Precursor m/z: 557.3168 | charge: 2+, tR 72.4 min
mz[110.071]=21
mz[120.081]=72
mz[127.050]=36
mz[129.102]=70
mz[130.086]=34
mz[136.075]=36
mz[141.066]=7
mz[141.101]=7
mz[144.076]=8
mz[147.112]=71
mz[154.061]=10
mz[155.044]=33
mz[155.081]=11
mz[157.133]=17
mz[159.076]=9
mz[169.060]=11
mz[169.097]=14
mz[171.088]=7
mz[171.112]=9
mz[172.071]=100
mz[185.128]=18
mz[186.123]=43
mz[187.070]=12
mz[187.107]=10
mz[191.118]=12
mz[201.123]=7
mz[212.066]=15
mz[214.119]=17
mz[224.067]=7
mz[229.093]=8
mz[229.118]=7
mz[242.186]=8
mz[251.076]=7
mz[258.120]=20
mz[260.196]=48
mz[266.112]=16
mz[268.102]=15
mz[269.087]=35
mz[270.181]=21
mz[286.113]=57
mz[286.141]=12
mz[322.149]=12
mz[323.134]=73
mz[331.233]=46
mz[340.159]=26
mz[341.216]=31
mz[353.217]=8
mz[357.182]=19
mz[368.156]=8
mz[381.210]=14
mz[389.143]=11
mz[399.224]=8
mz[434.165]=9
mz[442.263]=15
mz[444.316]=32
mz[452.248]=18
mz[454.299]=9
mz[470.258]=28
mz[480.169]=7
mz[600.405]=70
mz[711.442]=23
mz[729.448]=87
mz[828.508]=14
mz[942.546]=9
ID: GNNVEGVLAIK
P(correct): 99%
Mods: none; Calculated monoisotopic mass: 1112.6190 Da; Explained intensity: 65%; Backbone bonds with an ion: 8 of 10; Observed mass: 1112.619 Da; Termini: one end was not made by the enzyme
Labelled peaks:
* 172.071 = b2
* 729.448 = y7
* 147.112 = y1
* 600.405 = y6
* 129.102 = y1-H2O
* 286.113 = b3
* 260.196 = y2
* 331.233 = y3
* 186.123 = internal-NV-CO
* 269.087 = b3-NH3
* 130.086 = y1-NH3
* 155.044 = b2-NH3
* 444.316 = y4
* 341.216 = internal-GVLA
* 711.442 = y7-H2O
* 270.181 = internal-GVL
* 258.120 = a3
* 185.128 = internal-LA
* 214.119 = internal-NV
* 157.133 = internal-LA-CO
* 268.102 = b3-H2O
* 828.508 = y8
* 286.141 = internal-VEG
* 187.070 = internal-EG
* 169.060 = internal-EG-H2O
* 154.061 = b2-H2O
* 159.076 = internal-EG-CO
* 229.093 = internal-NN
* 368.156 = b4-NH3
* 242.186 = y2-H2O
* 144.076 = a2
* 399.224 = internal-EGVL
* 229.118 = internal-VE
* 201.123 = internal-VE-CO

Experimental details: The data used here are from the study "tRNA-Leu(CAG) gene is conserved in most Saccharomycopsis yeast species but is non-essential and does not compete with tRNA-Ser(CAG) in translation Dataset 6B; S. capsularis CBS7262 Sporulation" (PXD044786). The biological source of the sample is Saccharomycopsis capsularis. Proteins were subjected to digestion with trypsin. Instrument = Q Exactive; fragmentation = HCD.